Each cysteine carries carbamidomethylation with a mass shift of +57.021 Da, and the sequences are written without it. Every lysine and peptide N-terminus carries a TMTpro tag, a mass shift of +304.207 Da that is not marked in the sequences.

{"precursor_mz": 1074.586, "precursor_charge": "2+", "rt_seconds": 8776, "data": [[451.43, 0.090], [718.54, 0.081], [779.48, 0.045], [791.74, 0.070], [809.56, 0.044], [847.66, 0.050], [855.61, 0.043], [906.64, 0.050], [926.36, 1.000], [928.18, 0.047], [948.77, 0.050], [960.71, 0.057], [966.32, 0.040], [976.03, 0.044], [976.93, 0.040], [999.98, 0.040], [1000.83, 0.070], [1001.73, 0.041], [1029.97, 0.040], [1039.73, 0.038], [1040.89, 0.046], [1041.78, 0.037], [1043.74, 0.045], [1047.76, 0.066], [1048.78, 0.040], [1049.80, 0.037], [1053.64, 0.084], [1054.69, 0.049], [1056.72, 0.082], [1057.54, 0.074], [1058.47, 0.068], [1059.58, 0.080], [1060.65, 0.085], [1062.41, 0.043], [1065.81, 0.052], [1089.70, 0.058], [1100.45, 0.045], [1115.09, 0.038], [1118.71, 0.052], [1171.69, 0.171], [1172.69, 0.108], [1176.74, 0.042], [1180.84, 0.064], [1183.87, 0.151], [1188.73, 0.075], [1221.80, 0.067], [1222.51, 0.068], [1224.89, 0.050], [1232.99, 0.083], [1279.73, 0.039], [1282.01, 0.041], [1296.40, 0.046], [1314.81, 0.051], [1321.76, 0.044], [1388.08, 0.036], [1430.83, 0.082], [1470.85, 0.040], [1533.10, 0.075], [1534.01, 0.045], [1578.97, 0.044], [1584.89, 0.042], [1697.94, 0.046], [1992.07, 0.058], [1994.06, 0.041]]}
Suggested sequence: NLADEIESYMNLK 99%
PTMs: only the fixed ones
Chemical formula: C82[13C]14H156N18[15N]4O30S
Monoisotopic mass: 2147.1430 Da
Backbone bonds with an ion: 9 of 12
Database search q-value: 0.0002
From protein: DENN domain-containing protein 4C (DENND4C, Q5VZ89)
Taxon: Homo sapiens
Fragment assignments: 1171.69 [y7-17] | 1172.69 [y7-17+i] | 451.43 [y1] | 1430.83 [y9] | 718.54 [b4] | 1188.73 [y7] | 1089.70 [b7] | 960.71 [b6] | 1065.81 [parent-18^2] | 847.66 [b5] | 1697.94 [b12] | 1321.76 [b9-18] | 809.56 [y4] | 1176.74 [b8] | 1584.89 [b11] | 1470.85 [b10]

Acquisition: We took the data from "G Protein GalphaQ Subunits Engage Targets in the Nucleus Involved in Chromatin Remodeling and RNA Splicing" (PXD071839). The sample is from Homo sapiens. Sample details: strain: HEK293A; material: cells; extract: streptavidin pulldown of biotinylated proteins; multiplexed conditions: Galphaq(Q209L)-TurboID, Galphaq(wild type)-TurboID, TurboID-CaaX control. The peptides result from digestion with trypsin. Acquisition details: instrument Orbitrap Fusion, fragmentation CID. Fragment m/z values are accurate only to about 0.5.